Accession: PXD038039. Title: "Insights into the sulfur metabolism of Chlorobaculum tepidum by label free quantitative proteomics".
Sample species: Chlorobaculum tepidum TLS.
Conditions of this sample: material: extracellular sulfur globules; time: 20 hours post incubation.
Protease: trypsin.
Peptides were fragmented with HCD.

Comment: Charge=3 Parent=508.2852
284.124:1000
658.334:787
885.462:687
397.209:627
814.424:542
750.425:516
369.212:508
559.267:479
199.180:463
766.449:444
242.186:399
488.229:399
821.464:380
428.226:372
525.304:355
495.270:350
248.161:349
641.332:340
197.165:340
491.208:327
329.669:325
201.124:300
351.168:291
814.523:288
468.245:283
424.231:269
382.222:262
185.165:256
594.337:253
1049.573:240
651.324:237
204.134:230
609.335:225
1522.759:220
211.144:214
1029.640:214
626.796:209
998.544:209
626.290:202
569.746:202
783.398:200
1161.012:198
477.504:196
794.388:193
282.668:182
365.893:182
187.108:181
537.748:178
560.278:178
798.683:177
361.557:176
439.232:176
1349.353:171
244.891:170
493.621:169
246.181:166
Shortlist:
- KLPADIAGVVAHGM[Oxidation]K: confident
Modified residues: oxidation on M14
Elemental formula: C67H115N19O19S
Mass error: +0.0 ppm
Intensity explained: 54%
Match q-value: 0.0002
Protein's organism: Chlorobaculum tepidum
Marked peaks:
- y_3, 351.168
- y_4, 488.229
- y_5, 559.267
- y_6, 658.334
- y_6^2, 329.669
- y_8, 814.424
- y_9, 885.462
- y_10, 998.544
- y_13^2, 641.332
- b_2, 242.186
- b_5, 525.304
- b_8, 766.449
- y_4-CH4SO, 424.231
- y_5-CH4SO, 495.270
- y_6-CH4SO, 594.337
- y_8-CH4SO, 750.425
- y_9-CH4SO, 821.464
- y_11-CH4SO, 1049.573
- y_13-CH4SO^2, 609.335
- internal PAD, 284.124
- internal LPAD, 397.209
- internal PADIA, 468.245